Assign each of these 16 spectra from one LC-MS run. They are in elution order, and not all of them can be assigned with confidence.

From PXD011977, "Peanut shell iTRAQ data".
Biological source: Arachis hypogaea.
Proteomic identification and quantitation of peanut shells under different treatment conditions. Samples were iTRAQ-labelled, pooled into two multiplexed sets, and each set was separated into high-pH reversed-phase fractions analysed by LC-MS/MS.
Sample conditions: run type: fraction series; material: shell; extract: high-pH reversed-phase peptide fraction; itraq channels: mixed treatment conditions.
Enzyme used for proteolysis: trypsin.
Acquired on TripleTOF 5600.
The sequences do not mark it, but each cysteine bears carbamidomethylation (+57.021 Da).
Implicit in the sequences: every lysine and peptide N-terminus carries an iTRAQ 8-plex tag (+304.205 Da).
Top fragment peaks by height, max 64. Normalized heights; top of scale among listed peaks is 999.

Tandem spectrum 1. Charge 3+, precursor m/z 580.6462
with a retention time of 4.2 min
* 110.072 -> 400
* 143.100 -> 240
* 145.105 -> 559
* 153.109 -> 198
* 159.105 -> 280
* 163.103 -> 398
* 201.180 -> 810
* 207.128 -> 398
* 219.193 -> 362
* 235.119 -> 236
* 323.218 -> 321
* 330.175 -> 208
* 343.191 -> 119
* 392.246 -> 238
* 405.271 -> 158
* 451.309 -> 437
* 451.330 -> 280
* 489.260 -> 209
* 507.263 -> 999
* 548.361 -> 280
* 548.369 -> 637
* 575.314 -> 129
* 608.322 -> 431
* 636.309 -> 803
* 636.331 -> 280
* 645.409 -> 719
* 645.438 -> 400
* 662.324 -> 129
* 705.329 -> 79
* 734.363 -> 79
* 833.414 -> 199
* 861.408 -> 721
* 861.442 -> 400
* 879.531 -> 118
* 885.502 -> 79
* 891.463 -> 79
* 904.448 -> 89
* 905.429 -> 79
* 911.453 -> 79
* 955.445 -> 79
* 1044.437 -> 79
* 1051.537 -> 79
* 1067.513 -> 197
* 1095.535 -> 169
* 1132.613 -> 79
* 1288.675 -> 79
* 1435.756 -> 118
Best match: SDEPQPHPPK 95%
PTMs: only the fixed ones
Molecular formula: C63[13C]14H122N20[15N]2O23
Bond coverage: 7 of 9
Measured neutral mass: 1738.917 Da
Peak labels: 110.07 imm H, 323.22 y3++, 392.25 b1, 451.31 y1, 489.26 b2-H2O, 507.26 b2, 548.37 y2, 608.32 a3, 636.31 b3, 861.44 b5, 879.53 y5, 1095.54 b7

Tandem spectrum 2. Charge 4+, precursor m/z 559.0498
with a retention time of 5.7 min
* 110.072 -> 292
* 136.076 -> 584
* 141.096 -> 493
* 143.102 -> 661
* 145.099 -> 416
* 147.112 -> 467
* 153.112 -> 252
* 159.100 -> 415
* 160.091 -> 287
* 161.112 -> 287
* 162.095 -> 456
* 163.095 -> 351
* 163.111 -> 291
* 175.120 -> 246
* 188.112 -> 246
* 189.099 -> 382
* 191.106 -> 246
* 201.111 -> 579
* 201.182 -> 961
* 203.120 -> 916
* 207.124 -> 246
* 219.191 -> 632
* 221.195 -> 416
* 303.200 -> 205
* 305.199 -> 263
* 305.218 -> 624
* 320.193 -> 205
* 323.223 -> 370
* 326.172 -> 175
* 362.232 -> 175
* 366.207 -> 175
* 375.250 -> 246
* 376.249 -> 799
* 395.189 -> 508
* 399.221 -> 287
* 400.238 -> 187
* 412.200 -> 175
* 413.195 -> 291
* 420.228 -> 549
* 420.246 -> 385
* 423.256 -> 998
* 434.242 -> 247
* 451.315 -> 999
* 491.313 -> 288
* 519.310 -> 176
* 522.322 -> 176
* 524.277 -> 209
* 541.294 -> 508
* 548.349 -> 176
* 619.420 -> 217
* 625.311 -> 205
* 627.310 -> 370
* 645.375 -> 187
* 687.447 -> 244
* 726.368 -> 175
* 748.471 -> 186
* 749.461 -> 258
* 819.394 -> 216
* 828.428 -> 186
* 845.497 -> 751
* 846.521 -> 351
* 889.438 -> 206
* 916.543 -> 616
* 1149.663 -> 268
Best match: unknown
Measured neutral mass: 2232.170 Da

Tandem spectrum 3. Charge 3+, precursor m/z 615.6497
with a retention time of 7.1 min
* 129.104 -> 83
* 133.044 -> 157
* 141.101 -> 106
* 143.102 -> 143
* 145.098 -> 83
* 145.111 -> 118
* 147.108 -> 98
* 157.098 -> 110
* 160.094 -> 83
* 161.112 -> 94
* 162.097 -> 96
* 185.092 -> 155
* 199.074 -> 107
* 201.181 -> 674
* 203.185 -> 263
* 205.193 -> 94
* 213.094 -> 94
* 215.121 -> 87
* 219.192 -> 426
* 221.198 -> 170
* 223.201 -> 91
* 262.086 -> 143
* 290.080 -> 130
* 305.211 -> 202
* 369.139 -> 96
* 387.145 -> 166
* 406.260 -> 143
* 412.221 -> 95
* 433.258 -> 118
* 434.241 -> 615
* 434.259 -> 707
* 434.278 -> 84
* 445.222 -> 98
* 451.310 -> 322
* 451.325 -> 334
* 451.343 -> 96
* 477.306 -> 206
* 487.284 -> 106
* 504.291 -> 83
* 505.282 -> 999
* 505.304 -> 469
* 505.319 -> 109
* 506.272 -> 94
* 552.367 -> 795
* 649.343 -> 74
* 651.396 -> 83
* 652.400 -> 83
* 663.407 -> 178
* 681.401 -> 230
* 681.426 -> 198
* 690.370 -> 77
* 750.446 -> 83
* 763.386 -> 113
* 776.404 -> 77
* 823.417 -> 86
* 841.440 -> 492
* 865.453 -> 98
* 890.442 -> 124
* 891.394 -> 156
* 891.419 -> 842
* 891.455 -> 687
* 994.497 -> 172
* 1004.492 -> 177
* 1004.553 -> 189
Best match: EAPSSDICETK 98%
PTMs: only the fixed ones
Molecular formula: C63[13C]14H129N19[15N]2O28S
Bond coverage: 8 of 10
Measured neutral mass: 1843.927 Da
Peak labels: 133.04 imm C(cam), 305.21 cleaved tag, 406.26 a1, 412.22 y4-H2O++, 434.26 b1, 451.33 y1, 477.31 a2, 487.28 b2-H2O, 505.28 b2, 552.37 y2, 663.41 y3-H2O, 681.40 y3, 776.40 b5, 823.42 y4-H2O, 841.44 y4, 891.42 b6

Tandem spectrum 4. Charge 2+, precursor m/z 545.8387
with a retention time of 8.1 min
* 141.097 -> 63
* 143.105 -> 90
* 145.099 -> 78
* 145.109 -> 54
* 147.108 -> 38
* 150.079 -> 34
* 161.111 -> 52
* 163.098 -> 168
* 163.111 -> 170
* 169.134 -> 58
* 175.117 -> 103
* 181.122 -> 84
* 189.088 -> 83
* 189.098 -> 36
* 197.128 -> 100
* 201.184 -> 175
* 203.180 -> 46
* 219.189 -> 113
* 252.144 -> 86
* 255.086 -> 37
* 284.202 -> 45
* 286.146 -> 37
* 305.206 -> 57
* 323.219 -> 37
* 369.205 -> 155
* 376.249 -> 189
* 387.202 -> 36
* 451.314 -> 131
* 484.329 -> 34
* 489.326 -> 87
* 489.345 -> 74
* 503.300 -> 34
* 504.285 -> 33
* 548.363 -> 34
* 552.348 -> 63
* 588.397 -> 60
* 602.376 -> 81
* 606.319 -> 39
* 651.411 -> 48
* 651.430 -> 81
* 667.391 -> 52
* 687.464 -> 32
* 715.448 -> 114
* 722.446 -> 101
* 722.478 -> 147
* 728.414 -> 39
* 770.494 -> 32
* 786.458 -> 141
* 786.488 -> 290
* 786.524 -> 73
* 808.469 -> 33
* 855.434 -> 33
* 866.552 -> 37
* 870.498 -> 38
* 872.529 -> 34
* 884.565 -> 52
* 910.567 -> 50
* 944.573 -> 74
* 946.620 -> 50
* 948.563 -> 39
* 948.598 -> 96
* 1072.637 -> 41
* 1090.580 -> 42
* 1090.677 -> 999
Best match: AIVVTQR 55%
Measured neutral mass: 1089.663 Da
Peak labels: 175.12 y1, 252.14 y4++, 286.15 y2-NH3, 376.25 b1, 387.20 y3-NH3, 489.33 b2, 503.30 y4, 588.40 b3, 687.46 b4, 715.45 y6, 770.49 b5-H2O, 1090.68 p

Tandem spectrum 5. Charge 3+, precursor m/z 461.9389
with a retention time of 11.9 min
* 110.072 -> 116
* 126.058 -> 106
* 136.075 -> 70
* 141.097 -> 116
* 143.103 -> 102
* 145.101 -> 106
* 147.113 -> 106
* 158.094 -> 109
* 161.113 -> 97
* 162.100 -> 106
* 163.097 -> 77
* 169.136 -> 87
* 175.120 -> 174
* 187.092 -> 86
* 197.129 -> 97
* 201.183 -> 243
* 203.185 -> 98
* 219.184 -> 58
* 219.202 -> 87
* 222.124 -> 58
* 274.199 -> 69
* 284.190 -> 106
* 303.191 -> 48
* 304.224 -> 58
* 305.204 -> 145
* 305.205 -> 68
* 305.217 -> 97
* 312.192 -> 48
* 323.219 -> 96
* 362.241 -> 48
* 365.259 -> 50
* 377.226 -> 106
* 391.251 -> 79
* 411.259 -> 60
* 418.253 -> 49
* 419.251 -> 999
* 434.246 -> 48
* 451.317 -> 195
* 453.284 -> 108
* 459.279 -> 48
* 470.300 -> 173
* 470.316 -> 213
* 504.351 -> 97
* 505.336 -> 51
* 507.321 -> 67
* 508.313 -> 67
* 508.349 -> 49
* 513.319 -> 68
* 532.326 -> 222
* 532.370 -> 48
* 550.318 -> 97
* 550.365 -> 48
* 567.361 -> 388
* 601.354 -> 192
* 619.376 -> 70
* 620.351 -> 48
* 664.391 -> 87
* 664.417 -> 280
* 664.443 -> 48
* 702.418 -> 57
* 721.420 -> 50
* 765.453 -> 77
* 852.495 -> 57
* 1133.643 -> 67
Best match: NLSTPPPVVR 95%
PTMs: only the fixed ones
Molecular formula: C55[13C]7H106N17[15N]O17
Bond coverage: 7 of 9
Measured neutral mass: 1382.795 Da
Peak labels: 158.09 y1-NH3, 175.12 y1, 419.25 b1, 453.28 y4-NH3, 470.32 y4, 504.35 a2, 567.36 y5, 601.35 b3-H2O, 619.38 b3, 664.42 y6, 702.42 b4-H2O, 765.45 y7, 852.50 y8

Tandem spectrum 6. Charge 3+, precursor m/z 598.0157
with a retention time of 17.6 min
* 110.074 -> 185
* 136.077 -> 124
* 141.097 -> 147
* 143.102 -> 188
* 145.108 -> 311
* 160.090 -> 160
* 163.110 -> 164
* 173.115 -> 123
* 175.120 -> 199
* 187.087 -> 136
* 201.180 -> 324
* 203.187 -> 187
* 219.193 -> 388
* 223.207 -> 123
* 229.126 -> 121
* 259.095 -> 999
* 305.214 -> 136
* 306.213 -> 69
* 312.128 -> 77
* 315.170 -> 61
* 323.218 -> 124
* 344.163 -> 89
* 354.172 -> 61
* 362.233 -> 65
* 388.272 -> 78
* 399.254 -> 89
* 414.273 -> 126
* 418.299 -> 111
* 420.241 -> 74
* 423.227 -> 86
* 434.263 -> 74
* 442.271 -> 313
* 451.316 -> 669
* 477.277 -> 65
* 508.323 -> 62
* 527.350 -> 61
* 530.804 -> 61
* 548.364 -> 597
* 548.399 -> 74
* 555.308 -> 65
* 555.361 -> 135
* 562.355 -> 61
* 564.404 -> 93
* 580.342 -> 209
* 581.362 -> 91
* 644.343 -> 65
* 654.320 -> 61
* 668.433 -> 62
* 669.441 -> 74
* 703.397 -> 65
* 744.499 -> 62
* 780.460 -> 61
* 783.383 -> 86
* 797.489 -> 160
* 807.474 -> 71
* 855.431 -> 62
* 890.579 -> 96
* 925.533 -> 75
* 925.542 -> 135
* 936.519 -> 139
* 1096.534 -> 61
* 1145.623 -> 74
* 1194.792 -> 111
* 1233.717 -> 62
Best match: HLIEQYGVPK 95%
PTMs: only the fixed ones
Molecular formula: C69[13C]14H134N20[15N]2O21
Bond coverage: 8 of 9
Measured neutral mass: 1791.025 Da
Peak labels: 110.07 imm H, 136.08 imm Y, 305.21 cleaved tag, 414.27 a1, 434.26 y5++, 442.27 b1, 451.32 y1, 548.36 y2, 555.36 b2, 668.43 b3, 797.49 b4, 925.54 b5, 1145.62 b7

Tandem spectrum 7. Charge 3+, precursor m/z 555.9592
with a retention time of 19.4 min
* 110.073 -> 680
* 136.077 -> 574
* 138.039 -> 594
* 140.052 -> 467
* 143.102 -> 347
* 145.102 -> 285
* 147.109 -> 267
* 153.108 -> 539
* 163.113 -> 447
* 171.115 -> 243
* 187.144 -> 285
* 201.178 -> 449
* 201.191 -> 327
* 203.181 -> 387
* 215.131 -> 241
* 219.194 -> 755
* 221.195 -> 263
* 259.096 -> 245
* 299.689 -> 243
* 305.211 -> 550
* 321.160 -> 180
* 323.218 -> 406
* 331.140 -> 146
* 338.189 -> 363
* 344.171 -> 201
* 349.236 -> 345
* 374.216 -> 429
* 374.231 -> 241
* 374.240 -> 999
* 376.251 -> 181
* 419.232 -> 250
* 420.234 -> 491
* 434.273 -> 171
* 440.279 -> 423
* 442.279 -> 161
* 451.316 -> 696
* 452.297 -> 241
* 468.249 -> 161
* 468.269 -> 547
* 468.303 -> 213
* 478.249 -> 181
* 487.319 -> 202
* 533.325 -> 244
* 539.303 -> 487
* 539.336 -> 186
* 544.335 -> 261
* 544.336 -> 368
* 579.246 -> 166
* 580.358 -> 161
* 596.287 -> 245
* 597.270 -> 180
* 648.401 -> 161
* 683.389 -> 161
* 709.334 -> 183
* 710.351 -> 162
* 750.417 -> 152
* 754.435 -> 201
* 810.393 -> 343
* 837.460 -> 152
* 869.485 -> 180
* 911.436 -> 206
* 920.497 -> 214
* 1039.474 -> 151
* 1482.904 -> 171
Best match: no reliable match
Measured neutral mass: 1664.856 Da

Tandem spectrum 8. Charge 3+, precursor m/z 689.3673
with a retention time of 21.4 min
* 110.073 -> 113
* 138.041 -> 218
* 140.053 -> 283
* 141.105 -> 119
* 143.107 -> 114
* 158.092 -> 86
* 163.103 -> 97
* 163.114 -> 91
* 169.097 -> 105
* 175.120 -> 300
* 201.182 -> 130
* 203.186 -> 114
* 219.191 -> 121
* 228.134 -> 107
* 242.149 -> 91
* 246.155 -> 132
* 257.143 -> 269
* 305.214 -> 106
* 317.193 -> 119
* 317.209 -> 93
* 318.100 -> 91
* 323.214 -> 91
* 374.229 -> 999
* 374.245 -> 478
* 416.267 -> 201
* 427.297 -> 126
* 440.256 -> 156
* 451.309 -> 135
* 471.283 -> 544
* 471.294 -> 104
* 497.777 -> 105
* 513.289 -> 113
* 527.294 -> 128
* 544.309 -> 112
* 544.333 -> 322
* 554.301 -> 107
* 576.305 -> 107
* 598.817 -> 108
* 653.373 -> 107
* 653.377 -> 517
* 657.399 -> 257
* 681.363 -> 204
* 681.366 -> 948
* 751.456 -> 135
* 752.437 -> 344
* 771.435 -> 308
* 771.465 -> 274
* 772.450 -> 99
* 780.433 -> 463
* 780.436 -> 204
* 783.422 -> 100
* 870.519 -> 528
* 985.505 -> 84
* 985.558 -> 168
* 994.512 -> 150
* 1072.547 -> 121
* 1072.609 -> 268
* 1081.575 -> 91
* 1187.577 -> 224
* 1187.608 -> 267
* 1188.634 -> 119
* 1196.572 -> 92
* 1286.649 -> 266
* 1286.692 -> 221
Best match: unassigned
Measured neutral mass: 2065.080 Da

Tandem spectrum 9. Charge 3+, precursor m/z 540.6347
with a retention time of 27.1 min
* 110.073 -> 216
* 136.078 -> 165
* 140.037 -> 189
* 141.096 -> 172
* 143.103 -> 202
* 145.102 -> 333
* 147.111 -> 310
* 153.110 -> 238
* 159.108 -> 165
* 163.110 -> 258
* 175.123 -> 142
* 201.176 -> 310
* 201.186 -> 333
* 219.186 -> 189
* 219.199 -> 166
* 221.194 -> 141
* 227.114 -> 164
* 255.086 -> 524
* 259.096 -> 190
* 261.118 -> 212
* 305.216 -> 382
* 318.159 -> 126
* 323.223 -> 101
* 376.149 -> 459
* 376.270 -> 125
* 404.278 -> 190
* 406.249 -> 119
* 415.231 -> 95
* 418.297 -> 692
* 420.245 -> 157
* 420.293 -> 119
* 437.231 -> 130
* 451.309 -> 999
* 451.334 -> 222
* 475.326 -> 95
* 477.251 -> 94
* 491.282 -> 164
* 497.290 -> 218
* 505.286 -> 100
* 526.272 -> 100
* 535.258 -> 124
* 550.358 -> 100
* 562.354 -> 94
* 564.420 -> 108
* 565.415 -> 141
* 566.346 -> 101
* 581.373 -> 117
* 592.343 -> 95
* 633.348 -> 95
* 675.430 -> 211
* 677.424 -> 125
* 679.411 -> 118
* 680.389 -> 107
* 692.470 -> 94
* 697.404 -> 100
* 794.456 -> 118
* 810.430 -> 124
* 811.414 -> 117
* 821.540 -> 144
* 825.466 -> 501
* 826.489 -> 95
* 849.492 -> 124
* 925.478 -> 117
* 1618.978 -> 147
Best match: none found
Measured neutral mass: 1618.882 Da

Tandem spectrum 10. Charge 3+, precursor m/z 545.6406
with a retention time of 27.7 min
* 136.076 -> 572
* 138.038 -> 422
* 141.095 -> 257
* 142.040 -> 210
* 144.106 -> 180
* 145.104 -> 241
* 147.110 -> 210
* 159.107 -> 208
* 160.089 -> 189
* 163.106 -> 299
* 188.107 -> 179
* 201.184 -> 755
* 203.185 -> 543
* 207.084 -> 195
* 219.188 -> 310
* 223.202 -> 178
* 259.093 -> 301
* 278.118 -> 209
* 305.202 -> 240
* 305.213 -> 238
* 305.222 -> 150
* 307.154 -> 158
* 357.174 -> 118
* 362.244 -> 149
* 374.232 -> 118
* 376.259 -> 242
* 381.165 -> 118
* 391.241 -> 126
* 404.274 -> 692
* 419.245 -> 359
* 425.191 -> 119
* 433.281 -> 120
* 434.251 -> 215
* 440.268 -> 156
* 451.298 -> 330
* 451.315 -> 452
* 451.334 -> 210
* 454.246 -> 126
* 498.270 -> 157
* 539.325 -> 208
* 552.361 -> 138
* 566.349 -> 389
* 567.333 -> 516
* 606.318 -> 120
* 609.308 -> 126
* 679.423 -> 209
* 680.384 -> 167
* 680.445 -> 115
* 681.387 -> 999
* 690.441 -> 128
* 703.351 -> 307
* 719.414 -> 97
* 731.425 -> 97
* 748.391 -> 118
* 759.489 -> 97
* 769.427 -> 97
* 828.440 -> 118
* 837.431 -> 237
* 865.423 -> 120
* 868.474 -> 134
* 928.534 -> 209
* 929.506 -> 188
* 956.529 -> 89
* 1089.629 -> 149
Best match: VYNFQLDK 95%
PTMs: only the fixed ones
Molecular formula: C62[13C]14H119N17[15N]2O20
Bond coverage: 7 of 7
Measured neutral mass: 1633.900 Da
Peak labels: 136.08 imm Y, 305.21 cleaved tag, 357.17 internal QLD, 404.27 b1, 451.32 y1, 566.35 y2, 567.33 b2, 679.42 y3, 681.39 b3, 828.44 b4, 956.53 b5

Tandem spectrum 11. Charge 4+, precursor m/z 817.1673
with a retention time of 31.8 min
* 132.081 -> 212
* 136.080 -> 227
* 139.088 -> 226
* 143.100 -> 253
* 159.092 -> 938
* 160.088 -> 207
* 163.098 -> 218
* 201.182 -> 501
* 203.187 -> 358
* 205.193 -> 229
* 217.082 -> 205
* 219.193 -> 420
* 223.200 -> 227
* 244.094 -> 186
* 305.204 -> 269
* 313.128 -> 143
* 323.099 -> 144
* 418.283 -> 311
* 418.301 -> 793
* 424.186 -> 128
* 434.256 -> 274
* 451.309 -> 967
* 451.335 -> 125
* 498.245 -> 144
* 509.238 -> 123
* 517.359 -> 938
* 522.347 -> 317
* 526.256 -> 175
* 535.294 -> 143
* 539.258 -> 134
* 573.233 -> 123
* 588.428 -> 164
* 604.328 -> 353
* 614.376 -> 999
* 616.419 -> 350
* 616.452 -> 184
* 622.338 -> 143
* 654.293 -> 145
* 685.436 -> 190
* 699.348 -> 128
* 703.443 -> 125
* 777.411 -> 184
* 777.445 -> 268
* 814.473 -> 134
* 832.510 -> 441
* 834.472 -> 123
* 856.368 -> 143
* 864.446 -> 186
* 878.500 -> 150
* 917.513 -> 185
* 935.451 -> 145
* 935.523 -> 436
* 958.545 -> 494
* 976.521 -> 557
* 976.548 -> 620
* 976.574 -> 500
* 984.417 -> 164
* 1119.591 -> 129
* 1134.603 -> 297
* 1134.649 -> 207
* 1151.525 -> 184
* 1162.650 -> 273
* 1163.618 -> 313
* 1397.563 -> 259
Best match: IVVSESGWPSQGGVGASDQNAGTYYK 90%
PTMs: only the fixed ones
Molecular formula: C130[13C]14H221N37[15N]2O47
Bond coverage: 9 of 25
Measured neutral mass: 3264.640 Da
Peak labels: 136.08 imm Y, 159.09 imm W, 418.30 b1, 517.36 b2, 588.43 a3, 614.38 y2, 777.45 y3, 832.51 b5, 878.50 y4, 917.51 y5-H2O, 935.52 y5, 958.55 b7-H2O, 976.57 b7, 1134.65 a8, 1162.65 b8

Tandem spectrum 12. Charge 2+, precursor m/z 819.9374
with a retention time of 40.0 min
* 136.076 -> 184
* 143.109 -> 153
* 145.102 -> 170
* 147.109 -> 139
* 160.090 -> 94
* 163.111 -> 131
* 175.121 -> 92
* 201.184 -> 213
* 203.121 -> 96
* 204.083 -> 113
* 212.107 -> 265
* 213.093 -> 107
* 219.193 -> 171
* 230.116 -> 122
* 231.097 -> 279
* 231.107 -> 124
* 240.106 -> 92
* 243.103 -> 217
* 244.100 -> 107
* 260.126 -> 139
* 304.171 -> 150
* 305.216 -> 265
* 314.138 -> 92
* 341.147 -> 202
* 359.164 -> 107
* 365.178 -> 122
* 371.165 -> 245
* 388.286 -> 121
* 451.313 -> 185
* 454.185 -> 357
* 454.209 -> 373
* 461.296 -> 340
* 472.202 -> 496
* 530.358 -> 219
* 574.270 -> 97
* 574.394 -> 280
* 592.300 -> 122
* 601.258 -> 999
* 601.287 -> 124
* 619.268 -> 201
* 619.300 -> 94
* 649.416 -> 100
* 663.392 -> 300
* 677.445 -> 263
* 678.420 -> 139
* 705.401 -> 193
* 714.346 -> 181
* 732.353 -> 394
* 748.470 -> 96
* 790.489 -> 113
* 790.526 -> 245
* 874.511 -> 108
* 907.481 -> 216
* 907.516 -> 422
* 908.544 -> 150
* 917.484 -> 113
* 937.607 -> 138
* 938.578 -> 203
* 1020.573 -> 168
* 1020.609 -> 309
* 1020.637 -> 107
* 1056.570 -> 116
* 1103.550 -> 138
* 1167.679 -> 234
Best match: none found
Measured neutral mass: 1637.860 Da

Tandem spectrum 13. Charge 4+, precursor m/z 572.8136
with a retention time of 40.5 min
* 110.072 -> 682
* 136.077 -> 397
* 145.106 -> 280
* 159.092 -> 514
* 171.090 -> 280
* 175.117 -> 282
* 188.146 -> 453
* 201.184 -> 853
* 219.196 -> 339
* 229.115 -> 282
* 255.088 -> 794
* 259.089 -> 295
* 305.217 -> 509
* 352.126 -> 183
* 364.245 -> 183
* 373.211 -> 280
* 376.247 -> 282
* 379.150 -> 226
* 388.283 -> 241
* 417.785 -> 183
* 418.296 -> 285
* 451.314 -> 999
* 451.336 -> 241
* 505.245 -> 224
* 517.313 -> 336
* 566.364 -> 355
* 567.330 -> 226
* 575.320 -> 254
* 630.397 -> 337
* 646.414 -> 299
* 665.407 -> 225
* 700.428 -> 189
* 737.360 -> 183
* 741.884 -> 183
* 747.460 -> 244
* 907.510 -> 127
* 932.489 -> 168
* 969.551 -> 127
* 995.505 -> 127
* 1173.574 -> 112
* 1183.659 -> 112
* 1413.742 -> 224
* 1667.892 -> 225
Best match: no reliable match
Measured neutral mass: 2287.225 Da

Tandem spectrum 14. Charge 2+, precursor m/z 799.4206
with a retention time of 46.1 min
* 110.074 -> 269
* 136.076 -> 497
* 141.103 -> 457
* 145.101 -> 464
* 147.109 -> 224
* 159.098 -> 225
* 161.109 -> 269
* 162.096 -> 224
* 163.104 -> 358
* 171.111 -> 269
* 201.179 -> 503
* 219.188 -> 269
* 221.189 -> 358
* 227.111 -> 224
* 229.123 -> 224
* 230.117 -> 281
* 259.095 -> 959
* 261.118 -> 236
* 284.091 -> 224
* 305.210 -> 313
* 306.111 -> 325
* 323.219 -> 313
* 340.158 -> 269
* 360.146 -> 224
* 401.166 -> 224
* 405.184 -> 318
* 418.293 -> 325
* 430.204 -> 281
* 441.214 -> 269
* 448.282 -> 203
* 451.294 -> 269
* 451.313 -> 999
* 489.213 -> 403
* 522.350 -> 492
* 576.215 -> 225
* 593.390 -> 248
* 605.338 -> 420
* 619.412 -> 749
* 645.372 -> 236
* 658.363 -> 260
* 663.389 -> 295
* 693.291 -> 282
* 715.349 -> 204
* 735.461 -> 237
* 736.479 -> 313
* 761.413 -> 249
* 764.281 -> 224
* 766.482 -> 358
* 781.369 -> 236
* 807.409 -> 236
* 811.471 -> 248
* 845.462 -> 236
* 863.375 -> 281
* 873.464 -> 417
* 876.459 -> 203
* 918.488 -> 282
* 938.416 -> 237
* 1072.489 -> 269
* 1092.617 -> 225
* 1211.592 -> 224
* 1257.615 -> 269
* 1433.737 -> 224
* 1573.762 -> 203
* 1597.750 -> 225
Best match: none found
Measured neutral mass: 1596.827 Da

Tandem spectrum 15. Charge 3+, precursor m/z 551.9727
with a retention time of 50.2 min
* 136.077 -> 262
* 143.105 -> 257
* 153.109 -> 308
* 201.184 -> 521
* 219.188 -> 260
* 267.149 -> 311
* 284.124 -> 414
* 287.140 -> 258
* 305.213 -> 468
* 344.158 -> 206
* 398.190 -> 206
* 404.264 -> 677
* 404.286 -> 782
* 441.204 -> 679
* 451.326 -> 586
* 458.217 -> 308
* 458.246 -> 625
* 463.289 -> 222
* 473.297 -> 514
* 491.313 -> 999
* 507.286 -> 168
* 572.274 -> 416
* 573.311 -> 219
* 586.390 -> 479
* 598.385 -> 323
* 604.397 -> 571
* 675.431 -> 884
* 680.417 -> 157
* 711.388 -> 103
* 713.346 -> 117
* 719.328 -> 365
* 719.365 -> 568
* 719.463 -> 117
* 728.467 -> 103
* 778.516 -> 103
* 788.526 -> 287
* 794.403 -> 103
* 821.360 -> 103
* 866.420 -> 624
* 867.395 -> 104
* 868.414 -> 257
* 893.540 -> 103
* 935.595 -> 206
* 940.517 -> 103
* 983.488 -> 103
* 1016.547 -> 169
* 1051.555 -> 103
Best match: VSIAIFFNPGER 95%
PTMs: only the fixed ones
Molecular formula: C70[13C]7H120N19[15N]O20
Bond coverage: 7 of 11
Measured neutral mass: 1652.896 Da
Peak labels: 284.12 internal PGE, 287.14 y2-NH3, 305.21 cleaved tag, 344.16 y3-NH3, 404.29 b1, 441.20 y4-NH3, 473.30 b2-H2O, 491.31 b2, 572.27 y5, 573.31 y10-H2O++, 586.39 b3-H2O, 604.40 b3, 675.43 b4, 788.53 b5, 866.42 y7, 935.60 b6

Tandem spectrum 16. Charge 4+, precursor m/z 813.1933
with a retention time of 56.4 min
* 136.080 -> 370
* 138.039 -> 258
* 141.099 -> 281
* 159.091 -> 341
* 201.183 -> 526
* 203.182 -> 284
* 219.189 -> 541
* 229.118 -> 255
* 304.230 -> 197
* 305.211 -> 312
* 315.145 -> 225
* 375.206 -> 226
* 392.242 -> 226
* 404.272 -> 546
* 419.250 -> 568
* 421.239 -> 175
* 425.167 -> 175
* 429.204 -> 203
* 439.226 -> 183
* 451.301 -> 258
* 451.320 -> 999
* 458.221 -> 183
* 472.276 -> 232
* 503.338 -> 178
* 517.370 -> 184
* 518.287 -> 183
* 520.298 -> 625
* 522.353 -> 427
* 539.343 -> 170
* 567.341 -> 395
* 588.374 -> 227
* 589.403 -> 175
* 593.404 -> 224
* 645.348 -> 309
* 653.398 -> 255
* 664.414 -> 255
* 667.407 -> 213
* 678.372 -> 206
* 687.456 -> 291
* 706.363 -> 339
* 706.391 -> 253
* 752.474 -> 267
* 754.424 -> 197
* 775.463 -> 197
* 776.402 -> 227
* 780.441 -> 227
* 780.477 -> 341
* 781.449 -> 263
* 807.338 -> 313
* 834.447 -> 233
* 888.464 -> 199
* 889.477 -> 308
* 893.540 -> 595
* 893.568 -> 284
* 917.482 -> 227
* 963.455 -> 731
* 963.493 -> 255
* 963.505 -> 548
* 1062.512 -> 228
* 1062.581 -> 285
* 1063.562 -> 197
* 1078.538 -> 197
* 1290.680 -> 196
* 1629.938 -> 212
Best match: VYVGGLPPTANEQSVATFFSQVMAK 90%
PTMs: only the fixed ones
Molecular formula: C134[13C]14H233N35[15N]2O42S
Bond coverage: 7 of 24
Measured neutral mass: 3248.744 Da
Peak labels: 305.21 cleaved tag, 451.32 y1, 522.35 y2, 539.34 a2, 567.34 b2, 653.40 y3, 752.47 y4, 780.44 b5, 893.54 b6